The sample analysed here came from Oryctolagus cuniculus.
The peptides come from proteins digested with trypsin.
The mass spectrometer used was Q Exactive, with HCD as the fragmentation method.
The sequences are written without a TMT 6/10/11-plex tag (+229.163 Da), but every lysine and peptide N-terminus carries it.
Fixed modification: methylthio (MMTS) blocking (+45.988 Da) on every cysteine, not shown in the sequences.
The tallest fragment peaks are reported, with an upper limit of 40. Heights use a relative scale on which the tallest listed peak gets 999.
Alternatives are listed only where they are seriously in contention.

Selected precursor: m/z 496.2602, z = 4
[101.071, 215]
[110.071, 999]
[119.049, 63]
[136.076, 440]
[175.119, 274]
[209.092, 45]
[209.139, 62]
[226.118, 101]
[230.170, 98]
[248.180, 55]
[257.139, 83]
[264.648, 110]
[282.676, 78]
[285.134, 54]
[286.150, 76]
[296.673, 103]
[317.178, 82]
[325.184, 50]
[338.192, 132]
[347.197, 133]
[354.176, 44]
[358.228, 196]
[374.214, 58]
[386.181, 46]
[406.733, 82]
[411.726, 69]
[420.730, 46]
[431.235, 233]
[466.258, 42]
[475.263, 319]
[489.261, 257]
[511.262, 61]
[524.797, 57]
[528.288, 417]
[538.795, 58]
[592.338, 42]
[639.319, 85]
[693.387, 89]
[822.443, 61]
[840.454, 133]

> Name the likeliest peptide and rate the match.
QPHTFHVYSQPGAQR [confident]

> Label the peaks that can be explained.
101.071: immonium Q
110.071: immonium H
136.076: immonium Y
175.119: y1
226.118: int(QP)
230.170: whole tag
257.139: int(FH-CO)
264.648: y5 2+
285.134: int(FH)
286.150: y2-NH3
296.673: b3 2+
338.192: b4-H2O 2+
347.197: b4 2+
354.176: int(QPGA)
358.228: b1
374.214: y3
386.181: int(HTF)
411.726: b5-H2O 2+
420.730: b5 2+
431.235: y4
489.261: b6 2+
511.262: y5-NH3
528.288: y5
538.795: b7 2+
592.338: b3
639.319: y6-NH3
693.387: b4
822.443: b5-H2O
840.454: b5

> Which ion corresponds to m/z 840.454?
The peak at m/z 840.454 is assigned to b5, which represents the first 5 residues (QPHTF), charge 1+.

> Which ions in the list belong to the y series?
y1, y3, y4 and y5.

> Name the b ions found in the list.
b1, b3, b4, b5, b6 and b7.